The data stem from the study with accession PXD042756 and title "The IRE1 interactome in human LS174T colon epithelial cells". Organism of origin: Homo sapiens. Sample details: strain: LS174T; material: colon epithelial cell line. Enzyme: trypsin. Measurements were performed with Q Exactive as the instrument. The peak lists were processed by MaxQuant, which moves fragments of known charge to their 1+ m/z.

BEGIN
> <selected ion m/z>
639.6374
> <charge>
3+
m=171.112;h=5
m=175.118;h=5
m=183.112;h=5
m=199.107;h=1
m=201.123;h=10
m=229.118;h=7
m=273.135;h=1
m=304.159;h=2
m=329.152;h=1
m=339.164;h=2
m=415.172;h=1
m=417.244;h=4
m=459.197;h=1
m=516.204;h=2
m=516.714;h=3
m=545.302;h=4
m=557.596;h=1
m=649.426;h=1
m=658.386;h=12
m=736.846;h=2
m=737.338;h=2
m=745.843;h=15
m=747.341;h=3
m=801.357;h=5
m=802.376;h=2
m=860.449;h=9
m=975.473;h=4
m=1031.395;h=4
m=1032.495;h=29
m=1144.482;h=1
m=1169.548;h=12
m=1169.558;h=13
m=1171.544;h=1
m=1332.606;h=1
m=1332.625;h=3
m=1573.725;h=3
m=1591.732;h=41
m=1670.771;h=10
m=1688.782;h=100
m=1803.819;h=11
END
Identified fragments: 171.112 -> internal PT-CO, 175.118 -> y1, 199.107 -> internal PT, 201.123 -> a2, 229.118 -> b2, 304.159 -> y2, 417.244 -> y3, 459.197 -> internal GTYH, 545.302 -> y4, 658.386 -> y5, 736.846 -> y13-H2O++, 737.338 -> y13-NH3++, 745.843 -> y13++, 860.449 -> y7, 975.473 -> y8, 1032.495 -> y9, 1144.482 -> b11, 1169.558 -> y10, 1332.625 -> y11, 1573.725 -> y14-H2O, 1591.732 -> y14, 1670.771 -> y15-H2O, 1688.782 -> y15, 1803.819 -> y16
Call: IDPTGTYHGDSDLQLER, very strong, 99%
Precursor mass error: -0.4 ppm; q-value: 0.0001; Precursor neutral mass: 1915.890 Da